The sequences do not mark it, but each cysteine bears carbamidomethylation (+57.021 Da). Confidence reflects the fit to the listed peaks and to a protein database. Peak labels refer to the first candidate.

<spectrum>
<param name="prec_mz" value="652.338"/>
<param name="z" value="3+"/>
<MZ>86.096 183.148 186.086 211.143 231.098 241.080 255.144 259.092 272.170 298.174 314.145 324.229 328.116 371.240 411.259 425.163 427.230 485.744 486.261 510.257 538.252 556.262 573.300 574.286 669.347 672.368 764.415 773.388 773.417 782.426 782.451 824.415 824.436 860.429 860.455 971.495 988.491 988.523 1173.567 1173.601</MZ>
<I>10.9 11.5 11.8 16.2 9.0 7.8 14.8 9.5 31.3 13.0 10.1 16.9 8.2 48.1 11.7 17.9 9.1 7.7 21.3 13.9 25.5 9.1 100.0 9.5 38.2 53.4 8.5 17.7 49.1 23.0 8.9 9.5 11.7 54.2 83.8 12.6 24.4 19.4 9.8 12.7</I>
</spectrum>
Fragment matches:
ion	m/z
immonium L/I	86.10
internal PL-CO	183.15
internal GQ	186.09
internal PL	211.14
a(2)	231.10
b(2)-H2O	241.08
y(2)-NH3	255.14
b(2)	259.09
y(2)	272.17
internal SPL	298.17
internal GQQ	314.15
internal PLL	324.23
b(3)-H2O	328.12
y(3)	371.24
internal SPLL	411.26
b(4)-H2O	425.16
internal IGQQ	427.23
y(9)-H2O^2	485.74
y(4)	486.26
b(5)-H2O	538.25
b(5)	556.26
y(5)	573.30
b(6)	669.35
y(6)	672.37
b(7)-H2O	764.42
y(7)	773.42
b(7)	782.43
y(8)	860.46
y(9)-NH3	971.50
y(9)	988.49
y(11)	1173.60
Proposed sequence: EESPLLIGQQSTVSDVPR
Certainty: secure, 99%
Alternative assignments: none
Modifications: none | Elemental formula: C83H139N23O31 | Explained intensity: 82% | Cleavages seen: 12 of 17 | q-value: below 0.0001 | Protein match: Fibronectin (FN1, P02751) | Protein's organism: Homo sapiens | Precursor neutral mass: 1953.992 Da

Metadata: Derived from Homo sapiens. Enzyme: trypsin. Instrument = TripleTOF 5600.